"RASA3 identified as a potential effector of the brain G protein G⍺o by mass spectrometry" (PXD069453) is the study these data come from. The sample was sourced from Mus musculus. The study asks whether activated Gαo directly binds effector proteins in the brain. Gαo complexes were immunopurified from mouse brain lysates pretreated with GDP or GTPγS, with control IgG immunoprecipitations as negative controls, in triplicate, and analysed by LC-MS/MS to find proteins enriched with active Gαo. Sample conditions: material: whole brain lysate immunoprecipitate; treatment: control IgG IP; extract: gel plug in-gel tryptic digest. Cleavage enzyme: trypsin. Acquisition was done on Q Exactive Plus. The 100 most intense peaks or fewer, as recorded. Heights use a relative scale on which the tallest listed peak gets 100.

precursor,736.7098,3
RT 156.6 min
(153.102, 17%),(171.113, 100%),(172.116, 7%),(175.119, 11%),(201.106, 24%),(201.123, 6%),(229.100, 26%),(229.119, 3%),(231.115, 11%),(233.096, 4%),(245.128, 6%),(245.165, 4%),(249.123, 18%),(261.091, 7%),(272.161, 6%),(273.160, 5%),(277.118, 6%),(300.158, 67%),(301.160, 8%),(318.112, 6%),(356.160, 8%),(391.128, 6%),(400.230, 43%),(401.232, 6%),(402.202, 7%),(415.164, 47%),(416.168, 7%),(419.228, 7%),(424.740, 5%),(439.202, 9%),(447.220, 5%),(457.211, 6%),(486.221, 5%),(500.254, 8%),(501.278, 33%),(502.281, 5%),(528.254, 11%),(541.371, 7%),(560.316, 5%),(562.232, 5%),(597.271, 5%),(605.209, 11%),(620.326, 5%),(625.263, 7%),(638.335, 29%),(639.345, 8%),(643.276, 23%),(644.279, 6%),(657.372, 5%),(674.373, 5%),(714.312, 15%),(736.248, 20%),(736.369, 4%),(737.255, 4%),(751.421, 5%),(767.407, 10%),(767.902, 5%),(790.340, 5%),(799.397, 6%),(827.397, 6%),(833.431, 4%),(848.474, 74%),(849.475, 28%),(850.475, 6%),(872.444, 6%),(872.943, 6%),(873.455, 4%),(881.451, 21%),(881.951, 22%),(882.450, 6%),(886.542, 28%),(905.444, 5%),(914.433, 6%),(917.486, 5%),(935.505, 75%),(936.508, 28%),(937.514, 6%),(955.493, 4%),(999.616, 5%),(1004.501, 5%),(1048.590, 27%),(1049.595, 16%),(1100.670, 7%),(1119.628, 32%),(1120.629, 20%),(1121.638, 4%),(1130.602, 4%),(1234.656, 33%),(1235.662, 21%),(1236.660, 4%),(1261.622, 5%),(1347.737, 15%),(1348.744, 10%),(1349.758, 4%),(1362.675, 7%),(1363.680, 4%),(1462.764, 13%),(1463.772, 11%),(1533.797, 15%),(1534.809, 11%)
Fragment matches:
ion	m/z
b2	171.11
y8	935.51
y7	848.47
b3	300.16
int PMAD	415.16
y3	400.23
y11	1234.66
y4	501.28
y10	1119.63
y5	638.34
y8 isotope	936.51
y7 isotope	849.48
y9	1048.59
int PM	229.10
int PM-CO	201.11
int PMADLD	643.28
y16 2+ isotope	881.95
y16 2+	881.45
y11 isotope	1235.66
y10 isotope	1120.63
int EF-CO	249.12
b2-H2O	153.10
y9 isotope	1049.60
y12	1347.74
y14	1533.80
y13	1462.76
y13 isotope	1463.77
y1	175.12
y14 isotope	1534.81
y12 isotope	1348.74
y14 2+	767.41
b3 isotope	301.16
y5 isotope	639.35
a4	419.23
b2 isotope	172.12
int PMAD isotope	416.17
int FP	245.13
int EF	277.12
int PMADLD isotope	644.28
y16 2+ 2nd isotope	882.45
y8 2nd isotope	937.51
y7 2nd isotope	850.48
y16-H2O 2+	872.44
y3 isotope	401.23
y16-H2O 2+ isotope	872.94
a3	272.16
int MAD	318.11
int LS	201.12
b4	447.22
y4 isotope	502.28
y7 2+	424.74
y12 2+	674.37
y5-H2O	620.33
y6	751.42
y10 2+	560.32
y12 2nd isotope	1349.76
y10 2nd isotope	1121.64
y11 2nd isotope	1236.66
int DL	229.12
Matches:
- GIEFPMADLDALSPIHTPQR: 99%
Chemical formula: C98H154N26O30S
Calculated monoisotopic mass: 2207.1045 Da
Precursor error: +1.4 ppm
Explained intensity: 79%
From protein: TOM1-like protein 2 (Tom1l2, Q5SRX1)
Species: Mus musculus
Measured neutral mass: 2207.108 Da
Order not shown by the fragments: G1-I2, P5-M6, P18-Q19